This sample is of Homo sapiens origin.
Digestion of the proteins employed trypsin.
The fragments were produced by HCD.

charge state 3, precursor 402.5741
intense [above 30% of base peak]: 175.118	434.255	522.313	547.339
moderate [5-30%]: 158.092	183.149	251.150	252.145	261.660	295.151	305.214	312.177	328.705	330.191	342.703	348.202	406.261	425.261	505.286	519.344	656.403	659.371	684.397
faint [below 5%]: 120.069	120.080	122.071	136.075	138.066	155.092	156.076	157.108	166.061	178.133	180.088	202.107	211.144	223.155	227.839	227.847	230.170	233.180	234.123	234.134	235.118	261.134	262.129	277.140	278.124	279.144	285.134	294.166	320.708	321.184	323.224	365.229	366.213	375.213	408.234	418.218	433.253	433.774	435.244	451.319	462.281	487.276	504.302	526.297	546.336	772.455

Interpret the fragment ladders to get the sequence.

The precursor at m/z 402.5741 with charge 3+ has a neutral mass of 1204.700 Da.

y ions, from the C-terminus, starting at water plus a proton (19.018):
y1 175.118: +156.100 = R
y2 312.177: +137.059 = H
y3 425.261: +113.084 = L/I
y4 522.313: +97.052 = P
y5 659.371: +137.058 = H
y6 772.455: +113.084 = L/I
From the last y ion to the intact peptide (MH+): 433.25 = E with the terminal +304.21

In the b series, reading runs from the N-terminus and begins at a proton (1.007):
b1 434.255: +433.248 = E with the terminal +304.21
b2 547.339: +113.084 = L/I
b3 684.397: +137.058 = H

The peptide that matches is (tmtpro)-ELHPLHR, with a calculated mass of 1204.700 Da. Note that the steps do not separate L from I.

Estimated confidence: 0.99
Ion assignments: y4 522.313, b1 434.255, b2 547.339, y1 175.118, y3 425.261, y2 312.177, y4 2+ 261.660, a2 519.344, y2-NH3 295.151, a1 406.261, y4-NH3 505.286, internal PL-CO 183.149, internal LH 251.150, b3 684.397, cleaved tag 305.214, y5 659.371, a3 656.403, y5 2+ 330.191, internal LHP 348.202, y1-NH3 158.092, b3 2+ 342.703, internal LH-CO 223.155, y6 772.455, y3-NH3 408.234, internal HP 235.118, y1-H2O 157.108, y4-H2O 504.302, y2-H2O 294.166, internal PL 211.144